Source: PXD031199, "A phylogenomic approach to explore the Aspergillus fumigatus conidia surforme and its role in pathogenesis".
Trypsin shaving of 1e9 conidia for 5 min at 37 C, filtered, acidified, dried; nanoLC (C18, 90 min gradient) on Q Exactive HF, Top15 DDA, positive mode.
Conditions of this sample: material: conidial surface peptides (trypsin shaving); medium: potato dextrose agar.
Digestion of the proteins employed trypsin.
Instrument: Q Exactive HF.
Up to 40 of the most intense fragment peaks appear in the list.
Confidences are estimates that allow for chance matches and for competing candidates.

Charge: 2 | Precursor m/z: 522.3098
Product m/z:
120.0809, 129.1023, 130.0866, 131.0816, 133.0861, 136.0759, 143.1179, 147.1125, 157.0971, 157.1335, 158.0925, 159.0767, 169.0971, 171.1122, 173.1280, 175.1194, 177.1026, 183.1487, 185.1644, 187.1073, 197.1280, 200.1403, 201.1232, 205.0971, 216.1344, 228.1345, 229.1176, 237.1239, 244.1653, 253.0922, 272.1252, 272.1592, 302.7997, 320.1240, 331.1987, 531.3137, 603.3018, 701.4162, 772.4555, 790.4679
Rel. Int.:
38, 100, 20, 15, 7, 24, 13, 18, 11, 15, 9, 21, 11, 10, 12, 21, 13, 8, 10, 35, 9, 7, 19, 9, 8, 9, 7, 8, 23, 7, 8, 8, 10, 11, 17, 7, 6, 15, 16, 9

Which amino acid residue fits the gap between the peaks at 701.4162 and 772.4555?
The spacing comes out at 71.0393. That corresponds to alanine (A), residue mass 71.0371.

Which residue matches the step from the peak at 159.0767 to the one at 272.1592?
Difference 113.0825, in line with leucine or isoleucine (L/I) (residue mass 113.0841).

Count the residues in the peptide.
Residue count: 11.

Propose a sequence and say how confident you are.
* SAIAGLSISPK (prob. 0.99)

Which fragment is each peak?
mz,ion
129.1023,y1-H2O
130.0866,y1-NH3
131.0816,a2
147.1125,y1
159.0767,b2
244.1653,y2
272.1592,b3
331.1987,y3
531.3137,y5
701.4162,y7
772.4555,y8